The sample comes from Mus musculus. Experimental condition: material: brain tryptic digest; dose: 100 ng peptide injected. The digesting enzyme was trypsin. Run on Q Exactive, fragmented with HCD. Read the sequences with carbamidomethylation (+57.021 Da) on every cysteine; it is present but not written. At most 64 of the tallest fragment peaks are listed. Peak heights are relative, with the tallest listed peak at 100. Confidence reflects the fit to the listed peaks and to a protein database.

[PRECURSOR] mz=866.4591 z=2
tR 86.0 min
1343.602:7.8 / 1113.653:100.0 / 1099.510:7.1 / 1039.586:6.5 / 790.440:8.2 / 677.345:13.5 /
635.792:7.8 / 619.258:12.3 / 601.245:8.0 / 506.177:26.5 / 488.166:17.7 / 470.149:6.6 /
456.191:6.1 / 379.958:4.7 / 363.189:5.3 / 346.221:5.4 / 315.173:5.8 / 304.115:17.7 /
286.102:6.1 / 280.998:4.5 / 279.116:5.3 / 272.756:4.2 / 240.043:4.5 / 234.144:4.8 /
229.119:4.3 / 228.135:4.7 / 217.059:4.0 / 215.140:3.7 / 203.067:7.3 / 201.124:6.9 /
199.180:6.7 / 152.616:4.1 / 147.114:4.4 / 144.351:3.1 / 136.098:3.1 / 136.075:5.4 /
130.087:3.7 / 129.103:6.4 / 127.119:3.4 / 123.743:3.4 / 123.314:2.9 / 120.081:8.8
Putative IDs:
  SDTSDIPLLLSQVESK	99%
Elemental formula: C74H126N18O29 | Calculated monoisotopic mass: 1730.8938 Da | Share of listed intensity explained: 67% | Cleavages seen: 9 of 15 | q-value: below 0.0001 | Source protein: Protein FAM98B (Fam98b, Q80VD1) | Location: 162-177 | Residues whose order the peaks leave open: S1-D2, S4-D5, P7-L9, S11-V13
Assignments: 129.103 [y1-H2O], 130.087 [y1-NH3], 147.114 [y1], 201.124 [int LS], 203.067 [b2], 228.135 [int QV], 229.119 [int DI], 234.144 [y2], 286.102 [b3-H2O], 304.115 [b3], 363.189 [y3], 488.166 [b5-H2O], 506.177 [b5], 601.245 [b6-H2O], 619.258 [b6], 677.345 [y6], 790.440 [y7], 1113.653 [y10]